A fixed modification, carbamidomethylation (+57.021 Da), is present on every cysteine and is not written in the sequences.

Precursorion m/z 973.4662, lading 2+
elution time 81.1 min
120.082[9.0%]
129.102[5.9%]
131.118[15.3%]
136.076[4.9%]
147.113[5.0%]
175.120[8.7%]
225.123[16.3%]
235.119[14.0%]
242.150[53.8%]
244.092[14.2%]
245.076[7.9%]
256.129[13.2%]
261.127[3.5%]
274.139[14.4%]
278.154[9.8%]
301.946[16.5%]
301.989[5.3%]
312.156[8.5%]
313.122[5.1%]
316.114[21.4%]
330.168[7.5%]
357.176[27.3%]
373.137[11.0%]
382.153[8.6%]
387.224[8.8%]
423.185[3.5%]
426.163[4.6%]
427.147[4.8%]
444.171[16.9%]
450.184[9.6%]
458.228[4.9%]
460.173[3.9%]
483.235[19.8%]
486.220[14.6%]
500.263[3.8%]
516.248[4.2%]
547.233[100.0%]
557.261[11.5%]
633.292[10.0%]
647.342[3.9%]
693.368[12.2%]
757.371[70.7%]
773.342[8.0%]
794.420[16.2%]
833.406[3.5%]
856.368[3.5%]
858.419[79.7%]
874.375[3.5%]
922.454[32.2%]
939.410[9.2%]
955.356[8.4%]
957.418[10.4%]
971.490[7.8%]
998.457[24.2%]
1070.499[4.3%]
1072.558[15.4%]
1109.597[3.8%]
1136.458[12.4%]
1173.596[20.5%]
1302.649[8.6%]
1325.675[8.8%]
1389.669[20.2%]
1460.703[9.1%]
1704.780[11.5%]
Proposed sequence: IQDEASETTITPLPHM[Oxidation]F (prob. 99%)
PTMs: oxidation on M16
Precursor error: +2.0 ppm
Intensity explained: 73%
Backbone bonds with an ion: 13 of 16
Cleavage: one end was not made by the enzyme
Order taken from the database: I1-Q2, P12-L13, M16-F17
Annotation: immonium F at 120.082, b2-NH3 at 225.123, internal PH at 235.119, b2 at 242.150, internal QD at 244.092, internal DE at 245.076, y2 at 313.122, internal DEA at 316.114, b3 at 357.176, internal QDE at 373.137, internal PHM[Oxidation] at 382.153, internal QDEA at 444.171, y3 at 450.184, a4 at 458.228, y4-CH4SO at 483.235, b4 at 486.220, y4 at 547.233, b5 at 557.261, y6-CH4SO at 693.368, y6 at 757.371, b7 at 773.342, y7-CH4SO at 794.420, b8-H2O at 856.368, y7 at 858.419, b8 at 874.375, b9-H2O at 957.418, y8 at 971.490, b10-H2O at 1070.499, y9 at 1072.558, y10-CH4SO at 1109.597, y10 at 1173.596, y11 at 1302.649, y12-CH4SO at 1325.675, y12 at 1389.669, y13 at 1460.703, y15 at 1704.780

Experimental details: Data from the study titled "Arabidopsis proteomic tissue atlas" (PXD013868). The sample was taken from Arabidopsis thaliana. Sample details: strain: Columbia-0; genotype: wild type. The digest was prepared with trypsin. Which instrument and fragmentation? Q Exactive HF and HCD.